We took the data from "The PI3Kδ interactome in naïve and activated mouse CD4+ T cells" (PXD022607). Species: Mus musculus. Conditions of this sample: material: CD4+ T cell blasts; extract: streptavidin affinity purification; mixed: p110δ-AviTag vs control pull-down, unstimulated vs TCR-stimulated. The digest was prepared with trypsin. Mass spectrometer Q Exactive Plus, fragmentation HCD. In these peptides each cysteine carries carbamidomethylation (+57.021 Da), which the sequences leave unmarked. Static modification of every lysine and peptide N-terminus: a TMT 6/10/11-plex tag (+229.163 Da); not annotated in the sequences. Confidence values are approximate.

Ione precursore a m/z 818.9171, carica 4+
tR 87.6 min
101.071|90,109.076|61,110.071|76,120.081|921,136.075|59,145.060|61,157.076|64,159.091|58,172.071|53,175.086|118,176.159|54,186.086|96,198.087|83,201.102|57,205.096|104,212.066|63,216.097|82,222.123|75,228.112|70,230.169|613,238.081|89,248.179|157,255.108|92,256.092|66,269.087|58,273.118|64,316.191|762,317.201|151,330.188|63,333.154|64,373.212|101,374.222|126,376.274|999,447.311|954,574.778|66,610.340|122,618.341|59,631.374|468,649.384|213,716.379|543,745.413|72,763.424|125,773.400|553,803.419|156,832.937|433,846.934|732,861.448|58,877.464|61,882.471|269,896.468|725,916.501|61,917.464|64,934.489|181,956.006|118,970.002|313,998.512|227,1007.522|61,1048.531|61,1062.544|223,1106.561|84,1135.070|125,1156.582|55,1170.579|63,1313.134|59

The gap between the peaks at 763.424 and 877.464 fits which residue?
A gap of 114.040 fits asparagine (N), residue mass 114.043.

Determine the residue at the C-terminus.
It is lysine (K).

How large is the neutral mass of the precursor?
First m/z − 1.00728, then × 4: 3271.639 Da.

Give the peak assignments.
376.27 = y_1 | 447.31 = y_2 | 649.38 = y_3 | 763.42 = y_4 | 877.46 = y_5 | 934.49 = y_6 | 1062.54 = y_8 | 317.20 = b_1 | 374.22 = b_2 | 618.34 = b_4 | 803.42 = b_6 | 916.50 = b_7 | 610.34 = b_9++ | 716.38 = b_11++ | 773.40 = b_12++ | 846.93 = b_13++ | 896.47 = b_14++ | 970.00 = b_15++ | 998.51 = b_16++ | 631.37 = y_3-H2O | 745.41 = y_4-H2O | 917.46 = y_6-NH3 | 145.06 = internal-SG | 172.07 = internal-GN | 186.09 = internal-GQ | 198.09 = internal-QS-H2O | 205.10 = internal-FG | 216.10 = internal-QS | 255.11 = internal-GQS-H2O | 273.12 = internal-GQS | 333.15 = internal-FGQ | 101.07 = imm. Q | 120.08 = imm. F | 159.09 = imm. W | 230.17 = cleaved tag

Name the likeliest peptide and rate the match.
SGPFGQIFRPDNFVFGQSGAGNNW(+15.99)AK [good, 90%]

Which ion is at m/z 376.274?
For m/z 376.274, the assignment is y_1: the last residue (K), charge 1+.

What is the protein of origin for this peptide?
Tubulin beta-4A chain (Tubb4a, Q9D6F9), residues 78 to 103 (shared; other genes: 4).

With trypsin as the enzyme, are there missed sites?
None.

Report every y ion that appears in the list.
y1, y2, y3, y4, y5, y6 and y8.